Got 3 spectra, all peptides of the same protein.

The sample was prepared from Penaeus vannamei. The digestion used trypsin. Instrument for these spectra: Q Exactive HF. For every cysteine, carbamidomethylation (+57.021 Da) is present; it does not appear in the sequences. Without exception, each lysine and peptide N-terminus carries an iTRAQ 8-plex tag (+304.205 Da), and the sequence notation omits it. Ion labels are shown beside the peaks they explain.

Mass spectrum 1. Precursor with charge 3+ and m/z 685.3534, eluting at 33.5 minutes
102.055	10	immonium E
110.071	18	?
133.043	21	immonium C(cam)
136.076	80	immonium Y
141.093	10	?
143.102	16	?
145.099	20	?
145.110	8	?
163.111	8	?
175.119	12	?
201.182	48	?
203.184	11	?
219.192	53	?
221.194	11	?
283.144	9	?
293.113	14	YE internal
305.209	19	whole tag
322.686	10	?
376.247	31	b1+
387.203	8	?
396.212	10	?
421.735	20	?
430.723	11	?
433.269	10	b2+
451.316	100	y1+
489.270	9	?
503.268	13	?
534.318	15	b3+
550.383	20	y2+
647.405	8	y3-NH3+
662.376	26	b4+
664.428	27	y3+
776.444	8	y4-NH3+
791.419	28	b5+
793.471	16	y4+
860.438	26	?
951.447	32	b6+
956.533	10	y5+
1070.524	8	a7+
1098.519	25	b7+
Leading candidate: AGTQECFYENVK [almost certain]

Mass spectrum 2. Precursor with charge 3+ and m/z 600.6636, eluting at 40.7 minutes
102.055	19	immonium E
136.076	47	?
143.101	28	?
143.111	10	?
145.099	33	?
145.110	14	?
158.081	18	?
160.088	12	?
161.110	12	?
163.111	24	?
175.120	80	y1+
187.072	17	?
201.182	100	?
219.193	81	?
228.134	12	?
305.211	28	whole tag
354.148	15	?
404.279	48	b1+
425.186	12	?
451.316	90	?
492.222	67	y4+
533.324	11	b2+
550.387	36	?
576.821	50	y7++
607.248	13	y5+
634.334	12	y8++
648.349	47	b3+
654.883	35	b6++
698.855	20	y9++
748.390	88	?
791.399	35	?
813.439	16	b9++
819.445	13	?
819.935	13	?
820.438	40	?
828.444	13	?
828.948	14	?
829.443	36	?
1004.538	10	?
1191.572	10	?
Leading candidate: VEDIKDAMDR [almost certain]

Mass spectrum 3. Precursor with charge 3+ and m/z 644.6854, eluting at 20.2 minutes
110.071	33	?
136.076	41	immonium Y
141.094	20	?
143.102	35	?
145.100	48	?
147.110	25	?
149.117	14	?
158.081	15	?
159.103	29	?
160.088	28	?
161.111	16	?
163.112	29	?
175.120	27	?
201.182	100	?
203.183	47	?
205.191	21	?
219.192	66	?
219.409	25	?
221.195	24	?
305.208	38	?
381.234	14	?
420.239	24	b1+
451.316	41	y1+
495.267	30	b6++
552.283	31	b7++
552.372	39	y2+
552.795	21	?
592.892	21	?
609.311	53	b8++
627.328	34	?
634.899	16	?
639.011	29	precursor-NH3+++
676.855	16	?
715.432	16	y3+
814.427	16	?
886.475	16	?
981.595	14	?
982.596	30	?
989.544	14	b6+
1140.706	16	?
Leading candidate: DRNVAENNYTK [almost certain]

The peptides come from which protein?
Transmembrane emp24 domain-containing protein 1 (C7M84_024932, A0A3R7PT67).

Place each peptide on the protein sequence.
AGTQECFYENVK (7-18), VEDIKDAMDR (123-132), DRNVAENNYTK (154-164).

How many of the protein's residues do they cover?
Coverage 18% (33/185 residues).